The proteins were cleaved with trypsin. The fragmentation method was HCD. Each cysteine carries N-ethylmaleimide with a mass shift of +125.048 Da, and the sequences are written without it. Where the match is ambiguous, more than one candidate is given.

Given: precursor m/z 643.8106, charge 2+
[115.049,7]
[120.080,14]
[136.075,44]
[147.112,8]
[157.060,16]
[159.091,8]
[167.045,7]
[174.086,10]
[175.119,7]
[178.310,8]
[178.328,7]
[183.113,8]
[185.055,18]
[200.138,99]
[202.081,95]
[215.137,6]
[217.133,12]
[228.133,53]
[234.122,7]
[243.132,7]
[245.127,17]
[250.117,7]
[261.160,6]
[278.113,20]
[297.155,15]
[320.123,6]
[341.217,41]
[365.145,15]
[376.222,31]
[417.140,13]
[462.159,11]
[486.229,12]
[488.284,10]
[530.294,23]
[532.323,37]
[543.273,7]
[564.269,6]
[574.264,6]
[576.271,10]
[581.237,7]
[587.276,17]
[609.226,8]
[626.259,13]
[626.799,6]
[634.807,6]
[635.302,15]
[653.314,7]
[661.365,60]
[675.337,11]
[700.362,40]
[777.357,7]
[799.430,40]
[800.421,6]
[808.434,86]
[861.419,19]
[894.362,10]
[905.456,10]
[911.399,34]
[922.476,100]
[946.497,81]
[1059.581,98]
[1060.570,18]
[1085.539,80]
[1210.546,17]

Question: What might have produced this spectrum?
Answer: SNYNFERPFL 99%

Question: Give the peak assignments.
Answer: {"Imm-F": 120.080, "Imm-Y": 136.075, "a2": 174.086, "b2-17": 185.055, "b2": 202.081, "PF-28 internal": 217.133, "PF internal": 245.127, "NY-28 internal": 250.117, "y2-18": 261.160, "NY internal": 278.113, "b3": 365.145, "y3": 376.222, "b4-17": 462.159, "y4": 532.323, "y8^2": 543.273, "b5-17": 609.226, "b5": 626.259, "p-18^2": 634.807, "p-17^2": 635.302, "y5": 661.365, "y6": 808.434, "y7-17": 905.456, "b7": 911.399, "y7": 922.476, "y8": 1085.539}

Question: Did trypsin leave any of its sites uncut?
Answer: No missed cleavages.

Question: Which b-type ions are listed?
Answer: b2, b3, b5 and b7.